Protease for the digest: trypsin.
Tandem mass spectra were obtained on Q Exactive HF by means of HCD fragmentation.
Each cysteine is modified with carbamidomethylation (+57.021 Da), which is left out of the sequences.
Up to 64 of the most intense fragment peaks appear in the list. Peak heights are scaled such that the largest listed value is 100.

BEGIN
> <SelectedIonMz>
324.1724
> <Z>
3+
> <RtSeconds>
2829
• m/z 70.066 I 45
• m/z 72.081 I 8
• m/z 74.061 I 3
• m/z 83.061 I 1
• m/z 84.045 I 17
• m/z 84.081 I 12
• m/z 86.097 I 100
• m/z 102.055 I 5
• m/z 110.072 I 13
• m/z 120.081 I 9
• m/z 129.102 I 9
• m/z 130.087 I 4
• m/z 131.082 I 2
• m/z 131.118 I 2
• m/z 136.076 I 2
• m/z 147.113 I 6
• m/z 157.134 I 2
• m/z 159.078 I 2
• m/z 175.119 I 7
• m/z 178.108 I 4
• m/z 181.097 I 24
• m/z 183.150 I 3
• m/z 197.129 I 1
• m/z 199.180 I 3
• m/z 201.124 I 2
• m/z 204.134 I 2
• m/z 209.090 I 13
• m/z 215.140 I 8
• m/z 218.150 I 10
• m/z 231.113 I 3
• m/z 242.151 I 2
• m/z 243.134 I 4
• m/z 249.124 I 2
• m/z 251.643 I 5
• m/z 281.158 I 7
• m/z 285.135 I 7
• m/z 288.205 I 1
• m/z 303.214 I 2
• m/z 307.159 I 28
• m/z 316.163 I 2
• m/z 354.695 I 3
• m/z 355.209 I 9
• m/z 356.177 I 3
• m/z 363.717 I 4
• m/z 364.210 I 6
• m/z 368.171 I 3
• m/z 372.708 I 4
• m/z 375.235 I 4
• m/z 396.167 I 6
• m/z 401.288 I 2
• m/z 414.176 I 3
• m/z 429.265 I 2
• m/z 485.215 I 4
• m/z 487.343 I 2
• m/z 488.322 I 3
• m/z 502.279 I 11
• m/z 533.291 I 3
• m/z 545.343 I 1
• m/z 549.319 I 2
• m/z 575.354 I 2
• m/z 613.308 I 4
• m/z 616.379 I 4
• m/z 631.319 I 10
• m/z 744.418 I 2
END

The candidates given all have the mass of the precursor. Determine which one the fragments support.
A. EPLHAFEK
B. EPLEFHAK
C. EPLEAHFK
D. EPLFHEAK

Option: B; peptide: EPLEFHAK. Matched b and y ions: 6 for A, 10 for B, 8 for C and 7 for D.

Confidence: secure, 99%
Peaks accounted for: 70.066 is imm P | 74.061 is y1++ | 84.045 is imm E-H2O | 84.081 is imm K-NH3 | 86.097 is imm L/I | 102.055 is a1+ | 110.072 is imm H | 120.081 is imm F | 129.102 is y1-H2O+ | 130.087 is y1-NH3+ | 147.113 is y1+ | 178.108 is y3++ | 201.124 is y2-NH3+ | 209.090 is b2-H2O+ | 215.140 is int(LE-CO) | 218.150 is y2+ | 243.134 is int(LE) | 251.643 is y4++ | 281.158 is y7+++ | 285.135 is int(FH) | 307.159 is y5-H2O++ | 316.163 is y5++ | 355.209 is y3+ | 372.708 is y6++ | 396.167 is int(EFH-H2O) | 414.176 is int(EFH) | 485.215 is int(EFHA) | 502.279 is y4+ | 613.308 is y5-H2O+ | 631.319 is y5+